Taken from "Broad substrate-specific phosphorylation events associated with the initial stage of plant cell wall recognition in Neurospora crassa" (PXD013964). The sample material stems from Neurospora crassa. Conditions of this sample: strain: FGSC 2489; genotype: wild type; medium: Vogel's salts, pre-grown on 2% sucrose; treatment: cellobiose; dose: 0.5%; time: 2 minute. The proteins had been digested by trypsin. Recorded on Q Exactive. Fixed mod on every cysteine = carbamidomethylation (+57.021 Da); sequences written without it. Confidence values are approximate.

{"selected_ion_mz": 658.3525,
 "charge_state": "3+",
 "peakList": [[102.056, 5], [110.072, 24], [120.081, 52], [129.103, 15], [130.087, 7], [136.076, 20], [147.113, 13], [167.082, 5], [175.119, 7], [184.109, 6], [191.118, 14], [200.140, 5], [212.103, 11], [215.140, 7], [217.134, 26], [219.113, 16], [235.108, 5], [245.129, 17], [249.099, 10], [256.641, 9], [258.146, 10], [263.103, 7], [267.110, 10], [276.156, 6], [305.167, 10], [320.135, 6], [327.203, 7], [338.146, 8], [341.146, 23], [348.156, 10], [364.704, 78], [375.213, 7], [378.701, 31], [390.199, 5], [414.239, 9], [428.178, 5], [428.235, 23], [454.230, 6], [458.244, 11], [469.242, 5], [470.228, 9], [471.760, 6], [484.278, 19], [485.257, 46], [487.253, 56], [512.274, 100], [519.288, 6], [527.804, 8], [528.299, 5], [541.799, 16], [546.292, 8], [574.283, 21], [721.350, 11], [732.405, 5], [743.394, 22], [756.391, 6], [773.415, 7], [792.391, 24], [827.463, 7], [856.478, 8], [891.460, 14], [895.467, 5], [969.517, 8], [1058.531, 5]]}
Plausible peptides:
#1 RFAHPFVNLVAFSPNEK (prob. 0.99)
Modified residues: none
Chemical formula: C93H137N25O23
Error: +1.9 ppm
Intensity explained: 70%
Bond coverage: 14 of 16
Source protein: Eukaryotic translation initiation factor 3 subunit B (prt-1, Q7S464)
Order not shown by the fragments: R1-A3
Explained peaks: 512.27 = b4, 487.25 = y4, 120.08 = immonium F, 485.26 = b8^2, 378.70 = b6^2, 217.13 = int. PF-CO, 110.07 = immonium H, 792.39 = y7, 341.15 = int. PNE, 428.24 = b7^2, 574.28 = y5, 484.28 = a4, 245.13 = int. PF, 219.11 = int. FA, 541.80 = b9^2, 129.10 = y1-H2O, 891.46 = y8, 191.12 = int. FA-CO, 147.11 = y1, 721.35 = y6, 212.10 = int. PN, 458.24 = int. PFVN, 305.17 = b5^2, 258.15 = y2-H2O, 256.64 = b4^2, 470.23 = y4-NH3, 130.09 = y1-NH3, 375.21 = b3, 327.20 = int. VNL, 184.11 = int. PN-CO, 756.39 = b6, 276.16 = y2, 235.11 = int. FS, 390.20 = y3, 469.24 = y4-H2O, 428.18 = int. SPNE, 102.06 = immonium E